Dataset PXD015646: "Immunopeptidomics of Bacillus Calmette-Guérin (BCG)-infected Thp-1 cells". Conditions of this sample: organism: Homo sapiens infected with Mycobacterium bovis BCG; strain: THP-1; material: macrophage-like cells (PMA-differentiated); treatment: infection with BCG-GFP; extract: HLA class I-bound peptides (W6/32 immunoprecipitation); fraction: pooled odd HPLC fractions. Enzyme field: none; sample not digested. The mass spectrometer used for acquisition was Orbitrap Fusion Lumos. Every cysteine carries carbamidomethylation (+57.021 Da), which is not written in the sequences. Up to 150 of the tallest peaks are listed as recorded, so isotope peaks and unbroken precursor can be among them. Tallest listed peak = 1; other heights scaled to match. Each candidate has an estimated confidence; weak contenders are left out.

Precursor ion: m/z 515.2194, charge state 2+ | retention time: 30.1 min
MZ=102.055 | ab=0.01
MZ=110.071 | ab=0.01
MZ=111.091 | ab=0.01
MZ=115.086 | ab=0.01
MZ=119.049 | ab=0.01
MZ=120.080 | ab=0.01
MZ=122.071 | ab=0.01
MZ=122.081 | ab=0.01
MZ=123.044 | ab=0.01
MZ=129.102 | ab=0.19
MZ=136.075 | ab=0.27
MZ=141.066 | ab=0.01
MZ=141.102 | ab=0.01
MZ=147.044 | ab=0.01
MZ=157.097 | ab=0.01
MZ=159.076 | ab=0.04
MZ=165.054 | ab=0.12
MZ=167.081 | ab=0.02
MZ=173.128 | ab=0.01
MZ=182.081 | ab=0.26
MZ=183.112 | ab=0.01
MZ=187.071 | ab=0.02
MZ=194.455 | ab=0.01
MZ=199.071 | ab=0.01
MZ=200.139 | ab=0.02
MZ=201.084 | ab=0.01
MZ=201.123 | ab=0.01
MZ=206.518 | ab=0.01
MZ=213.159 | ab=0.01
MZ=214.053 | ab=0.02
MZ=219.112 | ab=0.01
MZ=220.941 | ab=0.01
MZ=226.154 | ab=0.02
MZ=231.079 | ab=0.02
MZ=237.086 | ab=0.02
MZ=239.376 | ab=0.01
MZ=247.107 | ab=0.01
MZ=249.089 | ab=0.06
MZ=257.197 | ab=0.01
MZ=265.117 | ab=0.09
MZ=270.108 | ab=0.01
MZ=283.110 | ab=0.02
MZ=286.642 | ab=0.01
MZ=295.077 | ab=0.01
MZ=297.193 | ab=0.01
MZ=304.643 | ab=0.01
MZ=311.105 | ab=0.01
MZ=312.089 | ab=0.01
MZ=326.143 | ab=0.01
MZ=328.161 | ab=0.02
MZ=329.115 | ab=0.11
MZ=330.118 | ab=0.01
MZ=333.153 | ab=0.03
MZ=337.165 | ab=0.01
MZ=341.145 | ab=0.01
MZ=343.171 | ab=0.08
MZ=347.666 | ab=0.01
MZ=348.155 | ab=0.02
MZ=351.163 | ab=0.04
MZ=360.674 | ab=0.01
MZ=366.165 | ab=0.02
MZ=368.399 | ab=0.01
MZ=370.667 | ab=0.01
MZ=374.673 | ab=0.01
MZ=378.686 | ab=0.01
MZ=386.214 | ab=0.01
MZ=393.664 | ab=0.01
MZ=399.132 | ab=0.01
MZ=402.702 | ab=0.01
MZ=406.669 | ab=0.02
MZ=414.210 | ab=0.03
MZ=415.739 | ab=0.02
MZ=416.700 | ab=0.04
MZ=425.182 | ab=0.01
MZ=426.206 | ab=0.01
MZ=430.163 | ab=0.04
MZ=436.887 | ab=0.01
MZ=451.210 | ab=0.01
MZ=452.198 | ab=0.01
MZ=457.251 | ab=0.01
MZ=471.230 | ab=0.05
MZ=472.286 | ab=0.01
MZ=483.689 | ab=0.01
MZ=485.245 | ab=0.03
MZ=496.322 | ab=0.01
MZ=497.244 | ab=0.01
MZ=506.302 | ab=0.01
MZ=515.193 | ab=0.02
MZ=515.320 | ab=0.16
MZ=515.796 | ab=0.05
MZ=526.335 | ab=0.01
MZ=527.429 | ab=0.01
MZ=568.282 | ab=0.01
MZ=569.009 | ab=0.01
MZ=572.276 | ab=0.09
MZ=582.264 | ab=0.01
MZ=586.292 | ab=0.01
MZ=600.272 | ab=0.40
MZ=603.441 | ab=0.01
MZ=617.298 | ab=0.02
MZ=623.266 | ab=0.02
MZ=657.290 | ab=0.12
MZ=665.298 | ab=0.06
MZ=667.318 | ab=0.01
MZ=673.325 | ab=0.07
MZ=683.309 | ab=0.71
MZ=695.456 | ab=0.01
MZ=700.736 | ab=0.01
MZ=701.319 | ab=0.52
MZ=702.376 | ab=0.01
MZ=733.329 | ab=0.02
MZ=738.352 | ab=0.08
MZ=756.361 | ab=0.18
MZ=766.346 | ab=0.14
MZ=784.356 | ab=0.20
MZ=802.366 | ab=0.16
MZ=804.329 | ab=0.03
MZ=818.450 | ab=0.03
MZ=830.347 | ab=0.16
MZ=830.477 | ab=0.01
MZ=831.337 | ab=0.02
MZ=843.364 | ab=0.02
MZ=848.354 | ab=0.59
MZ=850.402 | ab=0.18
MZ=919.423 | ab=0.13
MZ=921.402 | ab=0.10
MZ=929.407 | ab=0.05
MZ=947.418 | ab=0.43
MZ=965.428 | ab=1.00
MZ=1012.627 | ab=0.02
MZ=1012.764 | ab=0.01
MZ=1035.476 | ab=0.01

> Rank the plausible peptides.
DARAGETM[+15.9949]Y
ID confidence: 99%

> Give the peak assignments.
immonium E (102.055), immonium Y (136.075), a(2) (159.076), y(1) (182.081), b(2) (187.071), int(TM[+15.9949]-18) (231.079), int(TM[+15.9949]) (249.089), y(2)-64 (265.117), y(2)-18 (311.105), b(3)-17 (326.143), y(2) (329.115), y(2) isotope (330.118), b(3) (343.171), b(7)^2 (351.163), y(3)-64 (366.165), a(4) (386.214), b(4) (414.210), y(3) (430.163), b(5) (471.230), a(6) (572.276), b(6)-18 (582.264), b(6) (600.272), y(6)-64 (623.266), a(7) (673.325), b(7)-18 (683.309), b(7) (701.319), b(8)-64 (784.356), b(8)-18 (830.347), y(7) (843.364), b(8) (848.354), y(8)-64 (850.402)

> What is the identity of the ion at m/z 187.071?
mz=187.071; ion=b(2); description=the first 2 residues (DA), charge 1+

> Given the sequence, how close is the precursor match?
From the calculated m/z, 515.2189, an error of +0.9 ppm follows.

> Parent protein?
Protein ECT2 (ECT2, Q9H8V3, Homo sapiens), residues 344 to 352.